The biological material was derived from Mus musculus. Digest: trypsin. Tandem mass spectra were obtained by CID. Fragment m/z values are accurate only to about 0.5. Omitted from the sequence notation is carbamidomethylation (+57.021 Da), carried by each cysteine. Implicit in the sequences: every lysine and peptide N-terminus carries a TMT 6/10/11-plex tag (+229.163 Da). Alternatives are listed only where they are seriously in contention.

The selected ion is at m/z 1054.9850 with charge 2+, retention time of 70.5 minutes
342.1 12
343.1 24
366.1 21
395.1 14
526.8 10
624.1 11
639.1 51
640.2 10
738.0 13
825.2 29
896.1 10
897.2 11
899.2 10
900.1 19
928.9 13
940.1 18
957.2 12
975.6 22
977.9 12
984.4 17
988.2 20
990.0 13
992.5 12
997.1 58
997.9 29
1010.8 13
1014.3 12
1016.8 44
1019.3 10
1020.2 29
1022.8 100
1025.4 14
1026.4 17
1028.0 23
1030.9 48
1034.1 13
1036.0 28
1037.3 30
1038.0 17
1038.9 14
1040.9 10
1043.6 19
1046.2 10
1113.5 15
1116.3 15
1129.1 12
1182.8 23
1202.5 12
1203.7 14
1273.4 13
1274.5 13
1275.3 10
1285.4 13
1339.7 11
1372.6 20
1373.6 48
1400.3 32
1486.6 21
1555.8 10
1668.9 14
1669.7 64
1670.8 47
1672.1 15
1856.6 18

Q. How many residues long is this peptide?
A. Residues: 18.

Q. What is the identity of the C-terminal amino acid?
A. Histidine (H)

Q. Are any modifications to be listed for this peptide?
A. The answer is yes: phosphorylation on S14.

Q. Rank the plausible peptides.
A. LPATSAESESAVIS(ph)DGEH
Match confidence: 0.95

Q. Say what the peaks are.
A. 342.1: y3, 343.1: b1, 624.1: y5, 639.1: y6-98, 640.2: y6-98 M+1, 738.0: y7-98, 899.2: b7, 1025.4: y10-98, 1202.5: b10, 1273.4: b11, 1274.5: b11 M+1, 1372.6: b12, 1669.7: y16 or b15-98

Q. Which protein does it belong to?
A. Hydroxymethylglutaryl-coenzyme A synthase C-terminal domain-containing protein (Hmgcs1, Q3UJQ2), residues 88 to 105.

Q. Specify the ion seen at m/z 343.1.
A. m/z 343.1 = b1; the first residue (L), charge 1+.